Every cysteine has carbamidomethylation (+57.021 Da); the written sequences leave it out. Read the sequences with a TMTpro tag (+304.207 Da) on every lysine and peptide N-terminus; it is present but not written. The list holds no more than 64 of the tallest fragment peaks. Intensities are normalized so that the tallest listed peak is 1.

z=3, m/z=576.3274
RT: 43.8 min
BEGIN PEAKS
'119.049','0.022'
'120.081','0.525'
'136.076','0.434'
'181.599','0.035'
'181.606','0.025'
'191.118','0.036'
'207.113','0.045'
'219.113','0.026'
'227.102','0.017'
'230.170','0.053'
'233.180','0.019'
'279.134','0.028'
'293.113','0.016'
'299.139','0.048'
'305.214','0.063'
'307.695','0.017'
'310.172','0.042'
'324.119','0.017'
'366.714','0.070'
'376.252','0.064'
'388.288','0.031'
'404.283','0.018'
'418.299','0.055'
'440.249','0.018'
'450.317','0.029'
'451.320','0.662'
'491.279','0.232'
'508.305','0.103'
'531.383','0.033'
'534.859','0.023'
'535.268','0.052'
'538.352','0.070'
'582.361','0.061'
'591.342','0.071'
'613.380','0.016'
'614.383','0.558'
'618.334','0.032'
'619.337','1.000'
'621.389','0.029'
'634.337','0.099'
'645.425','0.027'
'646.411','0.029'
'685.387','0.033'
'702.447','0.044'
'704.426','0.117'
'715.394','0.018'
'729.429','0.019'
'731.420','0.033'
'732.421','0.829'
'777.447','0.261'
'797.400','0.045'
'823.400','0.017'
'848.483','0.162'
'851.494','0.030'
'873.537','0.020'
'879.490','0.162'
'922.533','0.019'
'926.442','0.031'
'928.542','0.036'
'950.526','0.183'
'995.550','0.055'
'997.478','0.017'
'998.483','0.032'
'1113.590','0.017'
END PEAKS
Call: ADQIFAYYK [99%]
Modified residues: only the fixed ones
Elemental formula: C70[13C]14H125N13[15N]4O21
Theoretical neutral mass: 1725.9587 Da
Intensity explained: 79%
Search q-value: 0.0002
Measured neutral mass: 1725.960 Da
Cleavage: one end was not made by the enzyme
Order not shown by the fragments: none
Labelled peaks:
| m/z | ion |
|---|---|
| 619.337 | b3 |
| 732.421 | b4 |
| 451.320 | y1 |
| 614.383 | y2 |
| 120.081 | imm. F |
| 136.076 | imm. Y |
| 777.447 | y3 |
| 491.279 | b2 |
| 950.526 | b6 |
| 879.490 | b5 |
| 848.483 | y4 |
| 704.426 | a4 |
| 591.342 | a3 |
| 376.252 | b1 |
| 305.214 | tag ion |
| 995.550 | y5 |
| 191.118 | internal-FA-CO |
| 851.494 | a5 |
| 219.113 | internal-FA |
| 922.533 | a6 |
| 715.394 | b4-NH3 |
| 307.695 | y2²⁺ |
| 1113.590 | b7 |

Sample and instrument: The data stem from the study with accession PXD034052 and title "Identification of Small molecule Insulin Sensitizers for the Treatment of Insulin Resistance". Sample: Mus musculus. The sample: multiplex: pooled TMTpro-16plex channels of mixed experimental conditions. Peptides were generated by digestion with trypsin. How were the spectra acquired? On Orbitrap Eclipse, using HCD.